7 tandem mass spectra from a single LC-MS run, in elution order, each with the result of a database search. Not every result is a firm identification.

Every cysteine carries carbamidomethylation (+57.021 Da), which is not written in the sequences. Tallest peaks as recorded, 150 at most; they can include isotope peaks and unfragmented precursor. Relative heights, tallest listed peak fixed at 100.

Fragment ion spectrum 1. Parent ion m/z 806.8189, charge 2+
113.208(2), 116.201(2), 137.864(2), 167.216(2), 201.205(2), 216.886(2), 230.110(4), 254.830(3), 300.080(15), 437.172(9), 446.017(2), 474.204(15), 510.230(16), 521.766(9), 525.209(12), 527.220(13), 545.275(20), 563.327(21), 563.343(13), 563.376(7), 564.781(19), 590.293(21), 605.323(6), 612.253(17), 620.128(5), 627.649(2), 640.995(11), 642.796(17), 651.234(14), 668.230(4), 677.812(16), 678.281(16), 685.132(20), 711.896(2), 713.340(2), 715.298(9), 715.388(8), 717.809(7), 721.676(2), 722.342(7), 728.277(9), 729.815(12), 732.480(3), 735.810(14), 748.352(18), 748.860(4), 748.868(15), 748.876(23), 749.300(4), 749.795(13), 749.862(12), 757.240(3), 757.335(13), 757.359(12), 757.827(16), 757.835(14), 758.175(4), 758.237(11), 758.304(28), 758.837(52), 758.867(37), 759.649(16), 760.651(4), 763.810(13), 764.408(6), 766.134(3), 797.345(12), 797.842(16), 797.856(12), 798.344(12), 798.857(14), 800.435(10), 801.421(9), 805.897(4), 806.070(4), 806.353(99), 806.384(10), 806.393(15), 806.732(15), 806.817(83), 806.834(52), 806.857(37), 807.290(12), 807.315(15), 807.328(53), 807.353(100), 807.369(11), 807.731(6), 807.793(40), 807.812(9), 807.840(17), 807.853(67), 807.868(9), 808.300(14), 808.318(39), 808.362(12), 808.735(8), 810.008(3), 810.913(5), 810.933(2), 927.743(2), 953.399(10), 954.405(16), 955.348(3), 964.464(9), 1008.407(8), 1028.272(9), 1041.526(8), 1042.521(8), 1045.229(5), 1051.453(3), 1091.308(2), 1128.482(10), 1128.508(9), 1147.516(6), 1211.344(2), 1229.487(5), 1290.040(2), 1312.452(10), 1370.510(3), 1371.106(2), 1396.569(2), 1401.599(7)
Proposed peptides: unidentified

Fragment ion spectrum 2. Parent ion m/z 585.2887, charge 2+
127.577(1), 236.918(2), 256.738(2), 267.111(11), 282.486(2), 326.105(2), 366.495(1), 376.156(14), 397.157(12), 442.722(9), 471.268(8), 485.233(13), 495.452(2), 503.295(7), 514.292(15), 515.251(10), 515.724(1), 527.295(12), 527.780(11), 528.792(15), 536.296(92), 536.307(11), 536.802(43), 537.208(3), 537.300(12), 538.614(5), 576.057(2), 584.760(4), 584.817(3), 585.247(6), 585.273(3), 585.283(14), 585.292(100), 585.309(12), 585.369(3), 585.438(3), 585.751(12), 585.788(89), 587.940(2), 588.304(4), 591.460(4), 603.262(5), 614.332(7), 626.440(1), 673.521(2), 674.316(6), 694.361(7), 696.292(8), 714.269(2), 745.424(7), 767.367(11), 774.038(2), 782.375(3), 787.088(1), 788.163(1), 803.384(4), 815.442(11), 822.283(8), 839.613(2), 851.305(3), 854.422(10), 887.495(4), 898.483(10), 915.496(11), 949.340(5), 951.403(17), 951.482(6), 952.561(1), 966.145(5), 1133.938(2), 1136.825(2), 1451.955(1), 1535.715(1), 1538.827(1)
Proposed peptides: unidentified

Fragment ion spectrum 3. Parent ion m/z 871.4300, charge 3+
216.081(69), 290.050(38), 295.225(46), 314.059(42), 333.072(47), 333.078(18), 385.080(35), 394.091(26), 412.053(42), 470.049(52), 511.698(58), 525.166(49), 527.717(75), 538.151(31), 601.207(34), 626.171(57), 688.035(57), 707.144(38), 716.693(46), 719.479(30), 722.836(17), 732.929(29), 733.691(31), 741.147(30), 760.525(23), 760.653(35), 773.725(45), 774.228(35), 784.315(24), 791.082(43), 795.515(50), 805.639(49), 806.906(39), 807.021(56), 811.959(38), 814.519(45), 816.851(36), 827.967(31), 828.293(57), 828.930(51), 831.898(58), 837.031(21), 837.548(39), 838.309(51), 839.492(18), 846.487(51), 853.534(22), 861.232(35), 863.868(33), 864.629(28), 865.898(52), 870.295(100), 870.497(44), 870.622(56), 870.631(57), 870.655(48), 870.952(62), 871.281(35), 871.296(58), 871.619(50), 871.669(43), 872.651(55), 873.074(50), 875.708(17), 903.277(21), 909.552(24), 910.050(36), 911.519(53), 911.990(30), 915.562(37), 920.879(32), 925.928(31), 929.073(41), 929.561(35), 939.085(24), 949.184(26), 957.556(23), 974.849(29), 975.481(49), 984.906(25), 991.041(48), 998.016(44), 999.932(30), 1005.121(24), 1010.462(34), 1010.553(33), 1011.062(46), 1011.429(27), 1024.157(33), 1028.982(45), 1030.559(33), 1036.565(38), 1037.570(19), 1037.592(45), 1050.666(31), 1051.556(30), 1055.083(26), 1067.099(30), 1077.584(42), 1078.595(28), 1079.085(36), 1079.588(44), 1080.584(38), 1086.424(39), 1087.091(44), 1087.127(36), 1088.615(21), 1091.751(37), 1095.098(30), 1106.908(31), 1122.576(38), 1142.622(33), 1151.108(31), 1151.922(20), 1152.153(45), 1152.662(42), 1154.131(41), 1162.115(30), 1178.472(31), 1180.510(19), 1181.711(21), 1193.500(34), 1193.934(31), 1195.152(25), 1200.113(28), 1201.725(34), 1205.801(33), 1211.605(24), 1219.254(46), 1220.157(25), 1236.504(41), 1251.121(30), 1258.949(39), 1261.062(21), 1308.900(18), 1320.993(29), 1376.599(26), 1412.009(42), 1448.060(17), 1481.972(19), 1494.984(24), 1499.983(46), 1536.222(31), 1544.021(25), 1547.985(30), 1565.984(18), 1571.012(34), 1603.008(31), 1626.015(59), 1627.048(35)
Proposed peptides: unidentified

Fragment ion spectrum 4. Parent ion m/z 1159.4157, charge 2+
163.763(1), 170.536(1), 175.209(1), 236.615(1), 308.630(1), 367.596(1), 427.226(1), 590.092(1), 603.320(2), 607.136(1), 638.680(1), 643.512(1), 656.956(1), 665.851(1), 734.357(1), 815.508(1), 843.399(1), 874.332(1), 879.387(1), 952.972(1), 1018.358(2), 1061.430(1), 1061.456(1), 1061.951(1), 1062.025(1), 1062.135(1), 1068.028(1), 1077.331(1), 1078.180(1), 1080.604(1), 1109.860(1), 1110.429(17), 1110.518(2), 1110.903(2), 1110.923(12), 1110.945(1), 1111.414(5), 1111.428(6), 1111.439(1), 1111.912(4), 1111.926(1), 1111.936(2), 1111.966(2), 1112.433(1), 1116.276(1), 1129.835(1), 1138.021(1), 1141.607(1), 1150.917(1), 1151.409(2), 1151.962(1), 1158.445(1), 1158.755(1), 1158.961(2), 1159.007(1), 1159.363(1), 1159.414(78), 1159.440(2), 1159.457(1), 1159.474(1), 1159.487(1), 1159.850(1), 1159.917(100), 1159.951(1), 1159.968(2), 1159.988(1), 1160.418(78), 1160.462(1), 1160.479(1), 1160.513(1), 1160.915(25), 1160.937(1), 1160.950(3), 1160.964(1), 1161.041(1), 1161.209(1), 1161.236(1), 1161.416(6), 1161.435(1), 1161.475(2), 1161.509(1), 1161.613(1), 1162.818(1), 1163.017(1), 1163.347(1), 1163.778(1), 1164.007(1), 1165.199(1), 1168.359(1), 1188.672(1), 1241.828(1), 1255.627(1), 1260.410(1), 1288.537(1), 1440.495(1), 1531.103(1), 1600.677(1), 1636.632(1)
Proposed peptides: no confident match

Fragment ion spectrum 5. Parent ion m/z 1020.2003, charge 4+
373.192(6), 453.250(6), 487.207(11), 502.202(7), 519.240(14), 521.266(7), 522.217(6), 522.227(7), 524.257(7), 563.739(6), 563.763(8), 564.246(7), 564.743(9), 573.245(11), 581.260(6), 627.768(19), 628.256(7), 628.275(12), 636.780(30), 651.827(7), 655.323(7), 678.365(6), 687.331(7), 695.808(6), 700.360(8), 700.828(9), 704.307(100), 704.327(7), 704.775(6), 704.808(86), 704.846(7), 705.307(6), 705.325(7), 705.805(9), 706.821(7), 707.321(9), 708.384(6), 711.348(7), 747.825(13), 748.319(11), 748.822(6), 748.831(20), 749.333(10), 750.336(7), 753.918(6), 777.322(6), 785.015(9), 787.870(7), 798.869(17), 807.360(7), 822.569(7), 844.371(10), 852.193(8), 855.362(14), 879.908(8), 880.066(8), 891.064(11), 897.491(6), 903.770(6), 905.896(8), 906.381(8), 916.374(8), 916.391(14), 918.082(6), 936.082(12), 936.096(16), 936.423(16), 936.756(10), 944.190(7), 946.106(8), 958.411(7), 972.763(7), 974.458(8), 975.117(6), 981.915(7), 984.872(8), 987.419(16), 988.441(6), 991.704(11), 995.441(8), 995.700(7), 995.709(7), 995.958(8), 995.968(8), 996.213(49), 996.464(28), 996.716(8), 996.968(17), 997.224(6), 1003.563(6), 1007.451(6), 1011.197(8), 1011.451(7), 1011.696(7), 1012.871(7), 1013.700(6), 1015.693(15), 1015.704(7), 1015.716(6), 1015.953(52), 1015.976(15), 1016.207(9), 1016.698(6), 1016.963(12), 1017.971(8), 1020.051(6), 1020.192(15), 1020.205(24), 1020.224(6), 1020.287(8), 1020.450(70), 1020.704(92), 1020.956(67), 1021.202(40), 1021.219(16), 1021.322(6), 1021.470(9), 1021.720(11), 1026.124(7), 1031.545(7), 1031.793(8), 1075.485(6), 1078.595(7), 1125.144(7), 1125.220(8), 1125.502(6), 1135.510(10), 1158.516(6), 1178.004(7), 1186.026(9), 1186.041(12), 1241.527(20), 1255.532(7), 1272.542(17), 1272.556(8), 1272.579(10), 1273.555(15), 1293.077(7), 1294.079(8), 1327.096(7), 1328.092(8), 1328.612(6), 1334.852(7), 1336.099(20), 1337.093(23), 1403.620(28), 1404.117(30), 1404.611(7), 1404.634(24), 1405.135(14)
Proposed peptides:
- NVQQDNSEAGTQPQVQTDAQQTSQSPPS(+79.97)PELTSEENK [low]
Assignments: y12(2+) 704.31; y12(2+) M+1 704.81; p-NH3(4+) 1015.95; y25(2+) M+1 1404.12; y25(2+) 1403.62; y22(2+) 1241.53; b12 1272.54; p(4+) 1020.19; p-H2O(4+) 1015.69; b12 M+1 1273.56; y15(2+) 855.36; y4 519.24; y13(2+) 747.83; p-NH3(4+) M+1 1016.21; y6 707.32; y12(2+) M+3 705.81; p-H3PO4(4+) M+1 995.97; y16(2+) 905.90; p-H3PO4(4+) M+1 995.96; y12-H3PO4(2+) 655.32; b12-NH3 1255.53; y25(2+) M+2 1404.61; p-H3PO4(4+) 995.71; y12(2+) M+2 705.31

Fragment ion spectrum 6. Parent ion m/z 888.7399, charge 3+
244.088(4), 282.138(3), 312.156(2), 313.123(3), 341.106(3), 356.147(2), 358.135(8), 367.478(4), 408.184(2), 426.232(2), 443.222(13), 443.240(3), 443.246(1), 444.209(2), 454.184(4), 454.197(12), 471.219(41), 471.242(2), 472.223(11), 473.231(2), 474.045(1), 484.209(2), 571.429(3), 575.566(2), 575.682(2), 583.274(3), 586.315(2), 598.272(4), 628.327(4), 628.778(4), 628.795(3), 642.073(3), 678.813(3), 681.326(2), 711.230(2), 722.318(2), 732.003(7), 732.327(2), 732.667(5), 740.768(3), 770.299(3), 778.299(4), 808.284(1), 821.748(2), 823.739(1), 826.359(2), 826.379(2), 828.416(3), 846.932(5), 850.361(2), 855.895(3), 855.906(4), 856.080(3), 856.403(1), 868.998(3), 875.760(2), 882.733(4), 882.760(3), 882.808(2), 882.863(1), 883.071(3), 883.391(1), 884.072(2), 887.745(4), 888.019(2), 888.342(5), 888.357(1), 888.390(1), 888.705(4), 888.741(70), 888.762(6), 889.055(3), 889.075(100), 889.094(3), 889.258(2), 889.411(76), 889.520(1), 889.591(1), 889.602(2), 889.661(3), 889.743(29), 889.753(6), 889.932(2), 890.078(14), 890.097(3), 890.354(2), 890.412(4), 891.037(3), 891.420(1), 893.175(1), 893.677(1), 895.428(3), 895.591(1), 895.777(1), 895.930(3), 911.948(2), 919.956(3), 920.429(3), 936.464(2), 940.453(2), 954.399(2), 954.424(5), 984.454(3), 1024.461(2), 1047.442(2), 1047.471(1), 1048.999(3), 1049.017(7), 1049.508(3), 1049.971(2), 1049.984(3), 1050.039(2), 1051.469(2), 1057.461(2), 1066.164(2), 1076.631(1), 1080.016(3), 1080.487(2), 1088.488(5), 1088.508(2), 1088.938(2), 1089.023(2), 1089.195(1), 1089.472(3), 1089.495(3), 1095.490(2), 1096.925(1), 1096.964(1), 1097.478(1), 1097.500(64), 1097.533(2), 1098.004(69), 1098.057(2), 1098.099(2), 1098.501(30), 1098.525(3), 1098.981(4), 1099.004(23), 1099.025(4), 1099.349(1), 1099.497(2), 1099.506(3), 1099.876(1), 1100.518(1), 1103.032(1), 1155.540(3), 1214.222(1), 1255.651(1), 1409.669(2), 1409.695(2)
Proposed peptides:
- AGDNIPEEQPVASTPTTVS(+79.97)DGENKK [moderate]
- AGDNIPEEQPVASTPTT(+79.97)VSDGENKK [very low]
Assignments for the first candidate: p(3+) M+1 889.08; p(3+) M+2 889.41; p(3+) 888.74; y20(2+) M+1 1098.00; y20(2+) 1097.50; b5 471.22; y20(2+) M+2 1098.50; y20(2+) M+3 1099.00; a5 443.22; b5-NH3 454.20; b5 M+1 472.22; b4 358.14; b9 954.42; y20-H2O(2+) 1088.49; y16(2+) 855.91; p-H2O(3+) 882.73; b3 244.09; p-H3PO4(3+) 856.08; y12(2+) 678.81; y18(2+) 984.45; b4-NH3 341.11; int PEE 356.15; b8 826.36; y13(2+) 722.32; y9 1057.46; b14 1409.67; b5 M+2 473.23; b10 1051.47; y16(2+) M+1 856.40

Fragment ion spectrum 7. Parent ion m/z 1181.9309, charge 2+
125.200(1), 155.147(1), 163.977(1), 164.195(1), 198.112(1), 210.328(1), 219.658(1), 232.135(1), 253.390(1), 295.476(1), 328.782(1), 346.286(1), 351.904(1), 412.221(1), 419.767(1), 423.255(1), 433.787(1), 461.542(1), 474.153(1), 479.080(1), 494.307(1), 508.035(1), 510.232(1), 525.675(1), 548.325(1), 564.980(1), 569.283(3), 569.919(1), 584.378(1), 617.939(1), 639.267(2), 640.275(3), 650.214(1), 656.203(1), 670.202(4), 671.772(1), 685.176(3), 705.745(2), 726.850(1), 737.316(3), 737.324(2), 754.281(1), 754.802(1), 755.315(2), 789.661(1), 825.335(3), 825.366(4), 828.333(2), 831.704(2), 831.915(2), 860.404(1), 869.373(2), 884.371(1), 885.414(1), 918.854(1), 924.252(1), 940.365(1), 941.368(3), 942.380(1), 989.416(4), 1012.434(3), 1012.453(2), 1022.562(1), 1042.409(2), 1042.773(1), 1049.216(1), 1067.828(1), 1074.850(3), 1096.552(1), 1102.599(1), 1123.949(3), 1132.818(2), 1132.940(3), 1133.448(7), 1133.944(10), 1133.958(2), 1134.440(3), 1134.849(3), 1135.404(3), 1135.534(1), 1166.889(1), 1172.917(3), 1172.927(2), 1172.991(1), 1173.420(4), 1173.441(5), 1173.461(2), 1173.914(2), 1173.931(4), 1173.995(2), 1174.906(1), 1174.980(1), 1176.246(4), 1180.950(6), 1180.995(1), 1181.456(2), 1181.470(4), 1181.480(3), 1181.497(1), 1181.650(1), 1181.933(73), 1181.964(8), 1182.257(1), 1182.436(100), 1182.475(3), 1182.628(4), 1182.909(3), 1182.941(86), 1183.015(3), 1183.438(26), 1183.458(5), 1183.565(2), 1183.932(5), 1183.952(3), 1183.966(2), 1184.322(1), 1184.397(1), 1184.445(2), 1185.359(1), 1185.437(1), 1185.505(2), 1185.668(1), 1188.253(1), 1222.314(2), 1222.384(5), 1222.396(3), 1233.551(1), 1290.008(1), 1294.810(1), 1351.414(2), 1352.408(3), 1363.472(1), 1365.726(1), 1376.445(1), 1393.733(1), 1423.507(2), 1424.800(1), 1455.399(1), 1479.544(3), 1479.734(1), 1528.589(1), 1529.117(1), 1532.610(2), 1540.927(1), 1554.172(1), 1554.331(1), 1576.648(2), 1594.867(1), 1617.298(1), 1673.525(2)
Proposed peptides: unidentified

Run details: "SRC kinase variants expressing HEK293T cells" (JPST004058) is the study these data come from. The specimen is from Homo sapiens. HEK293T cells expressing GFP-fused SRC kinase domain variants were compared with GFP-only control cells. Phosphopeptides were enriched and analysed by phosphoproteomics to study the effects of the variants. The sample: strain: HEK293T; material: cell lysate; extract: TiO2 phosphopeptide enrichment. For digestion, trypsin was used.